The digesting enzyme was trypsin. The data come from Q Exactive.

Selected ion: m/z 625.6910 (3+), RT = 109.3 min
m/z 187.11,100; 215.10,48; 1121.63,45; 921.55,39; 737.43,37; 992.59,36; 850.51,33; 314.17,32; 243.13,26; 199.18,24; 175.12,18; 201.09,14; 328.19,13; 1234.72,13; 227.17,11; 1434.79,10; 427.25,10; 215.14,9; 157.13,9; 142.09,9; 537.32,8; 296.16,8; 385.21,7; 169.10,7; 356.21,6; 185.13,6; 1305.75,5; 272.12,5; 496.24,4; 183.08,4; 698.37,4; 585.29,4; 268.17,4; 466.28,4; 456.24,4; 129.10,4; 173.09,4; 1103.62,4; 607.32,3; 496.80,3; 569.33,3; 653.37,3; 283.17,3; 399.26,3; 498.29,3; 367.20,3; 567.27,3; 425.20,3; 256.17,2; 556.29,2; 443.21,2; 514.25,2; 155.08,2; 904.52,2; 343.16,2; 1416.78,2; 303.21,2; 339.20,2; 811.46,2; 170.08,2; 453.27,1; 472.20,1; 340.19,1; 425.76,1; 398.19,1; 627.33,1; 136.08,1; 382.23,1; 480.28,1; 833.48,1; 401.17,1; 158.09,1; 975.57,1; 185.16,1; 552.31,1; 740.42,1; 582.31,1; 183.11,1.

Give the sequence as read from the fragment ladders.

The neutral mass calculated from the precursor m/z 625.6910 and charge 3+ is 1874.051 Da.

y series, reading in from the C-terminus, initial value water plus a proton (19.018):
y1 175.12: +156.10 = R
y2 303.21: +128.09 = K
y3 466.28: +163.07 = Y
y4 537.32: +71.04 = A
y6 737.43: +200.11 = perhaps L/I + S, or T + V (order unknown)
y7 850.51: +113.08 = L/I
y8 921.55: +71.04 = A
y9 992.59: +71.04 = A
y10 1121.63: +129.04 = E
y11 1234.72: +113.09 = L/I
y12 1305.75: +71.03 = A
y13 1434.79: +129.04 = E
From the final y ion to the whole peptide (MH+): 440.27 = a gap that this step does not resolve

b ions read from the N-terminal end; the starting point is a proton (1.007):
b2 215.10: +214.09 = perhaps D + V (order unknown)
b3 328.19: +113.09 = L/I

Between the cleavages of b 328.19 and y 1434.79, by the precursor mass: 113.09 = L/I

Combined: [214.09 Da]LLEALEAAL[200.11 Da]AYKR. These steps give only the mass of each gap. L stands for leucine or isoleucine, which have the same mass.

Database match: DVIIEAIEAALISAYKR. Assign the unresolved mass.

214.09: DV, 214.095 by calculation
200.11: IS, 200.116 by calculation
Calculated mass 1874.051 Da; observed 1874.051 Da.

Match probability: 99%
Labelled peaks:
* 136.08 = imm(Y)
* 157.13 = internal AI-CO
* 158.09 = y1-NH3
* 173.09 = internal EA-CO
* 175.12 = y1
* 183.08 = internal EA-H2O
* 185.13 = internal AI
* 187.11 = a2
* 199.18 = internal II-CO
* 201.09 = internal EA
* 215.10 = b2
* 215.14 = internal IE-CO
* 227.17 = internal II
* 243.13 = internal IE
* 256.17 = internal AAL
* 272.12 = internal EAA
* 296.16 = internal IEA-H2O
* 303.21 = y2
* 314.17 = internal IEA
* 328.19 = b3
* 356.21 = internal IIE
* 385.21 = internal AIEA
* 425.76 = y7²⁺
* 427.25 = internal IIEA
* 443.21 = internal EAIE
* 466.28 = y3
* 496.80 = y9²⁺
* 537.32 = y4
* 607.32 = y5-NH3
* 653.37 = y12²⁺
* 737.43 = y6
* 833.48 = y7-NH3
* 850.51 = y7
* 904.52 = y8-NH3
* 921.55 = y8
* 975.57 = y9-NH3
* 992.59 = y9
* 1103.62 = y10-H2O
* 1121.63 = y10
* 1234.72 = y11
* 1305.75 = y12
* 1416.78 = y13-H2O
* 1434.79 = y13